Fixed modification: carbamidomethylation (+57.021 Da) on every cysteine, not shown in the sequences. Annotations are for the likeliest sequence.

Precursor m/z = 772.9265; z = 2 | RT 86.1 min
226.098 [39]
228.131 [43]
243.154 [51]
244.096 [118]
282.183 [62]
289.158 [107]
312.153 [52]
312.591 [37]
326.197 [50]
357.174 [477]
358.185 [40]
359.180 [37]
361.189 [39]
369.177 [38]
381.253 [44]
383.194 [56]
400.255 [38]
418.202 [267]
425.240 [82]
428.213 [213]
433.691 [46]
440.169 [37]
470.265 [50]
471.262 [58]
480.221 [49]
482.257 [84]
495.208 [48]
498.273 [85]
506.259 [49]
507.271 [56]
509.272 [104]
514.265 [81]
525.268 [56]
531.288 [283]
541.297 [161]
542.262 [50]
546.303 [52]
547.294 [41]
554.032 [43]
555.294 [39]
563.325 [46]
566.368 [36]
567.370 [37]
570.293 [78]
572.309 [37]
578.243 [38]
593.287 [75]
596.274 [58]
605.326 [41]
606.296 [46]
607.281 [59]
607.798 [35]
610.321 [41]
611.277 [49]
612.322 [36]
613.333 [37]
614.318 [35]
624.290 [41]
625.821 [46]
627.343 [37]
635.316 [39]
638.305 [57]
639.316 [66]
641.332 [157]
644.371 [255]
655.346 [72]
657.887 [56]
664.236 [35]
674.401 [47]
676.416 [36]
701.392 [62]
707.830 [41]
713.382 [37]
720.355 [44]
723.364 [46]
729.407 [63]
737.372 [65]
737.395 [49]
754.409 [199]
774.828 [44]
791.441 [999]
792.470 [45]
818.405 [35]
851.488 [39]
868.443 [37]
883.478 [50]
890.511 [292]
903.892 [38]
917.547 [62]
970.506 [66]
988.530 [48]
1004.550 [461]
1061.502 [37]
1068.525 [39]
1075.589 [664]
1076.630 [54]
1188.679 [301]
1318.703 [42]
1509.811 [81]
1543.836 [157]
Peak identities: y6 (791.441), y9 (1075.589), b3 (357.174), y8 (1004.550), y10 (1188.679), y7 (890.511), y4 (531.288), y3 (418.202), y5 (644.371), NELA internal (428.213), b7 (754.409), b5 (541.297), y2 (289.158), y4-NH3 (514.265), b6 (655.346), b7-NH3 (737.372), b6-NH3 (638.305), b4 (470.265), b8-H2O (883.478), b2 (228.131), NVF internal (361.189), y5-NH3 (627.343)
First choice: INELANVFLIENR
Assignment confidence: confident, 99%
Elemental formula: C69H113N19O21 | Monoisotopic mass: 1543.8358 Da | Cleavages seen: 10 of 12 | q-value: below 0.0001 | Protein match: Protein OS-9 homolog (yos9, Q9UTC8) | Observed mass: 1543.838 Da | Residues the ladder does not order: I1-N2, N12-R13

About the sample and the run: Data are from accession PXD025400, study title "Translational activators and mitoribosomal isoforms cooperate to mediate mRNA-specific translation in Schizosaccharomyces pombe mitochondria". The sample comes from Schizosaccharomyces pombe 927. Sample details: material: mitochondria; extract: anti-cMyc immunoprecipitate. The peptides result from digestion with trypsin. The spectra were recorded on timsTOF Pro.